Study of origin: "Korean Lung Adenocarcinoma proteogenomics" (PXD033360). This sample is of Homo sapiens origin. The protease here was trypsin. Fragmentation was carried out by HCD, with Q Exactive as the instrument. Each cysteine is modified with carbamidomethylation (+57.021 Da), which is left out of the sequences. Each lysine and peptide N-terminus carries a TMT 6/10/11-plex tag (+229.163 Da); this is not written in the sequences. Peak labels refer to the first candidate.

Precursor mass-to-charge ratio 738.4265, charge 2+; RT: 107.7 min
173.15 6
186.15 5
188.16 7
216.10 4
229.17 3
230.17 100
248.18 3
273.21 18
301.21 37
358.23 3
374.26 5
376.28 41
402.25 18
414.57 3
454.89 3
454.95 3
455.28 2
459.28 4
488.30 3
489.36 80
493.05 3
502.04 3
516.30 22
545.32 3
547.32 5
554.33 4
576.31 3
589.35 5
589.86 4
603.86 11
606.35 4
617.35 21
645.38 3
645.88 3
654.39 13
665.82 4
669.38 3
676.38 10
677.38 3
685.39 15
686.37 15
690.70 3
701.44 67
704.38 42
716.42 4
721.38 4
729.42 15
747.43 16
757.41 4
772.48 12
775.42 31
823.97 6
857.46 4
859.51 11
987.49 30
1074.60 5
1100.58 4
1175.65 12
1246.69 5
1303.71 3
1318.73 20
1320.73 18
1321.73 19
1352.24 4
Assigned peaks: 376.28 [y1 +K]; 489.36 [y2 +L]; 701.44 [y4 +PD]; 772.48 [y5 +A]; 859.51 [y6 +S]; 1074.60 [y8 +NT]; 1175.65 [y9 +T]; 301.21 [b1 +A]; 402.25 [b2 +T]; 516.30 [b3 +N]; 617.35 [b4 +T]; 704.38 [b5 +S]; 775.42 [b6 +A]; 987.49 [b8 +PD]; 1100.58 [b9 +L]; 686.37 [b5-H2O]; 757.41 [b6-H2O]; 273.21 [a1]; 374.26 [a2]; 488.30 [a3]; 589.35 [a4]; 676.38 [a5]; 729.42 [parent-H2O++]; 216.10 [TN internal]; 230.17 [whole tag]
Proposed sequence: ATNTSAPDLK, firm, 99%
PTMs: only the fixed ones; Molecular formula: C58[13C]8H112N14[15N]2O21; Precursor error: -0.9 ppm; Cleavages seen: 8 of 9; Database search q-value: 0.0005; Species: Homo sapiens; Termini: one end was not made by the enzyme; Residues the ladder does not order: P7-D8